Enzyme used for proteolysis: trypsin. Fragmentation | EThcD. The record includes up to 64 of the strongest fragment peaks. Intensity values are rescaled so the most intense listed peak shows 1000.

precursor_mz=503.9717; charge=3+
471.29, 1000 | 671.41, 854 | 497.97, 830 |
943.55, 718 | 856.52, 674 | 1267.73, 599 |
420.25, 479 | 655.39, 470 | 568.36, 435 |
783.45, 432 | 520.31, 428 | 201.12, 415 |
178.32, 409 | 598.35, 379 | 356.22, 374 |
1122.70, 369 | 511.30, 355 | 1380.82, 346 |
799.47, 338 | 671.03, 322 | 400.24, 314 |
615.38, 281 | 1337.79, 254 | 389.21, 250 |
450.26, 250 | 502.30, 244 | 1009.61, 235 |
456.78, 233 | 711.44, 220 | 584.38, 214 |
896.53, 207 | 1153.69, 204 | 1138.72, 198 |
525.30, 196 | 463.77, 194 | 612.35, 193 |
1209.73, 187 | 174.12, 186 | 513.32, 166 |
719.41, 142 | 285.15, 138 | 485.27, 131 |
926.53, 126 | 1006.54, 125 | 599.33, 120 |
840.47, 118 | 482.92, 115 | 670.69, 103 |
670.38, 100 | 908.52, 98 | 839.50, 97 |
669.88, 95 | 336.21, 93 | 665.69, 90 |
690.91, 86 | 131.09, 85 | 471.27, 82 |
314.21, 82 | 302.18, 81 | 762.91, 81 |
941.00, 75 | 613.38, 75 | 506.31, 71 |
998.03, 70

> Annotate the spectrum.
- 471.29: y_4+
- 584.38: y_5+ +L
- 671.41: y_6+ +S
- 336.21: y_6++
- 799.47: y_7+ +Q
- 400.24: y_7++
- 456.78: y_8++ +L
- 513.32: y_9++ +L
- 1138.72: y_10+ +L
- 613.38: y_11++ +S
- 131.09: z_1+ +K
- 568.36: z_5+
- 655.39: z_6+ +S
- 783.45: z_7+ +Q
- 896.53: z_8+ +L
- 1009.61: z_9+ +L
- 1122.70: z_10+ +L
- 1209.73: z_11+ +S
- 1337.79: z_12+ +Q
- 285.15: b_3+ +VGQ
- 485.27: b_5+ +SL
- 598.35: b_6+ +L
- 711.44: b_7+ +L
- 839.50: b_8+ +Q
- 926.53: b_9+ +S
- 174.12: c_2+ +VG
- 302.18: c_3+ +Q
- 389.21: c_4+ +S
- 502.30: c_5+ +L
- 615.38: c_6+ +L
- 856.52: c_8+ +LQ
- 943.55: c_9+ +S
- 1153.69: c_11+ +LP
- 1267.73: c_12+ +N
- 1380.82: c_13+ +L
- 908.52: b_9-H2O+
- 497.97: precursor-H2O+++
- 201.12: int(SL)
- 314.21: int(SLL)

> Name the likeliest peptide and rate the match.
VGQSLLLQSLPNLK
Confidence: 0.99

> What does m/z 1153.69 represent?
That's c_11+ at m/z 1153.69, in other words the first 11 residues (VGQSLLLQSLP), charge 1+.